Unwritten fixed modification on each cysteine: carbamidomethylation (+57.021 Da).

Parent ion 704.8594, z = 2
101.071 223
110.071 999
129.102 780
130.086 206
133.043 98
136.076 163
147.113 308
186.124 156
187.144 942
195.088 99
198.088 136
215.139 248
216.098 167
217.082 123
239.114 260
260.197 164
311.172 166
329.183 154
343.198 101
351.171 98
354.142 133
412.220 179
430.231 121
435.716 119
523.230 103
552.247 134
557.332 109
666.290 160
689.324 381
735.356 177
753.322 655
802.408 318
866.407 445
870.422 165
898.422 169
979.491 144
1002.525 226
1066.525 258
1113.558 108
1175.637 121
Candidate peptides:
1) TIQSLISNSNM(ox)GK [high]
PTMs: oxidation on M11 | Explained intensity: 68% | Bonds covered: 9 of 12 | Measured neutral mass: 1407.704 Da
Matched peaks: immonium Q at 101.071, y1-H2O at 129.102, y1-NH3 at 130.086, y1 at 147.113, y2-H2O at 186.124, a2 at 187.144, int(QS-H2O) at 198.088, b2 at 215.139, int(QS) at 216.098, int(IQS-H2O) at 311.172, int(IQS) at 329.183, b3 at 343.198, y3 at 351.171, b4-H2O at 412.220, b4 at 430.231, y5 at 552.247, y6 at 666.290, y7-CH4SO at 689.324, y7 at 753.322, y8-CH4SO at 802.408, y8 at 866.407, y9 at 979.491, y10-CH4SO at 1002.525, y10 at 1066.525

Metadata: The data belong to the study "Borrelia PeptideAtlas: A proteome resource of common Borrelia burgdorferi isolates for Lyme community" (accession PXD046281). The sample was prepared from Borreliella burgdorferi. Sample conditions: run type: fraction series; strain: B31-5A4; extract: total proteome, high pH reversed-phase fractionation; fraction: fraction 9.